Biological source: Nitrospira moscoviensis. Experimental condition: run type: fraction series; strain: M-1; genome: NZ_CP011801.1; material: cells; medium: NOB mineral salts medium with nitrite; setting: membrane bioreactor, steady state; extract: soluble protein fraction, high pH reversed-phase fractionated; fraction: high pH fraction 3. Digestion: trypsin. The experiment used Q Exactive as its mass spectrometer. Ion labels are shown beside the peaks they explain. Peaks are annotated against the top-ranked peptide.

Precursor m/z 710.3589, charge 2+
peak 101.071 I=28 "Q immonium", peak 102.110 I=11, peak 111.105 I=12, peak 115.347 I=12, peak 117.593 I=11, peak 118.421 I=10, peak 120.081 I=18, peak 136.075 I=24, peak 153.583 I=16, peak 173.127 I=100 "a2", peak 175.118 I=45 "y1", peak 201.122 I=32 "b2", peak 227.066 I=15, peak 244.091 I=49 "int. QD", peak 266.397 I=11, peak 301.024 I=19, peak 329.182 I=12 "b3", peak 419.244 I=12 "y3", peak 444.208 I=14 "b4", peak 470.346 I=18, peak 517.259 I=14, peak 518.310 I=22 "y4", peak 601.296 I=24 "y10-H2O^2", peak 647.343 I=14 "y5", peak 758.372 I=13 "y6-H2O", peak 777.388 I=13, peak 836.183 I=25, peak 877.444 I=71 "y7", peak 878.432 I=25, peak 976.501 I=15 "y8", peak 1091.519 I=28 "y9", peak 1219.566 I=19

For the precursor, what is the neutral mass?
It comes to 1418.703 Da, via (m/z − 1.00728) × 2.

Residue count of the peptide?
The peptide has 12 residues.

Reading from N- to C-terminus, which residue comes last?
Arginine [R].

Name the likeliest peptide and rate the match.
- SIQDVTEEVMLR 99%

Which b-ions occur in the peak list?
b2, b3 and b4.

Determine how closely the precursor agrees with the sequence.
Calculated m/z 710.3610 implies an error of -3.0 ppm.

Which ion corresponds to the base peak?
Assignment for m/z 173.127: a2, i.e. the first 2 residues (SI), charge 1+, minus CO.

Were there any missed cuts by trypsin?
It has none.